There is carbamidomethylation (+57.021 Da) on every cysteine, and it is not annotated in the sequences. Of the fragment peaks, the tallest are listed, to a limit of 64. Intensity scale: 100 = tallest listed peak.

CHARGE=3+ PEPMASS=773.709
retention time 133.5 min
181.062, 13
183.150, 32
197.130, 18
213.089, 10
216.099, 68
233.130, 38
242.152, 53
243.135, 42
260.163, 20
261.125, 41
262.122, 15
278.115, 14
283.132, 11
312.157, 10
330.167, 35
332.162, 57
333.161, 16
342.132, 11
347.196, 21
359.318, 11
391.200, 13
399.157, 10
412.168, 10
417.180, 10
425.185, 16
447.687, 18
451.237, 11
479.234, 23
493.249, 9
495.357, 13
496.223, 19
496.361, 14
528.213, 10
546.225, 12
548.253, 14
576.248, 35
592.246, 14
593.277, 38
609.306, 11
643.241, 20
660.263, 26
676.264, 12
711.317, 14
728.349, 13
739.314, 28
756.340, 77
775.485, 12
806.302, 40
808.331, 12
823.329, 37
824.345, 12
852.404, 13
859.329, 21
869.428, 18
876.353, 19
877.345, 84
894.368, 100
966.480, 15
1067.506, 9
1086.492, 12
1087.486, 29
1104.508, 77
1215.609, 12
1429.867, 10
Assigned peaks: 242.152: y2-H2O | 243.135: y2-NH3 | 260.163: y2 | 330.167: y3-NH3 | 332.162: YAP internal | 342.132: PDE internal | 347.196: y3 | 391.200: NYL internal | 417.180: b4 | 425.185: FNY internal | 479.234: PYAF internal | 496.223: YAFN internal | 528.213: b5-H2O | 546.225: b5 | 593.277: PYAFN internal | 643.241: b6-NH3 | 660.263: b6 | 756.340: PYAFNY internal | 806.302: b7-NH3 | 823.329: b7 | 876.353: b8-H2O | 877.345: b8-NH3 | 894.368: b8 | 1086.492: b10-H2O | 1087.486: b10-NH3 | 1104.508: b10 | 1215.609: y10
Likeliest peptide: FGPDENYAPIPYAFNYLSQL
Match probability: 90%
Modified residues: none
Chemical formula: C111H151N23O32
Explained intensity: 58%
Source protein: Cuticular protein, putative (IscW_ISCW024407, B7PPI1)
Residues: 5-24
Protein's organism: Ixodes scapularis
Order not shown by the fragments: F1-D4, P9-I10, P11-L17, Q19-L20

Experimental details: Species listed for the study: Ixodes scapularis and Oryctolagus cuniculus. Conditions of this sample: extract: urea protein extract, trypsin digest. Cleavage enzyme: trypsin. Source instrument: Q Exactive HF.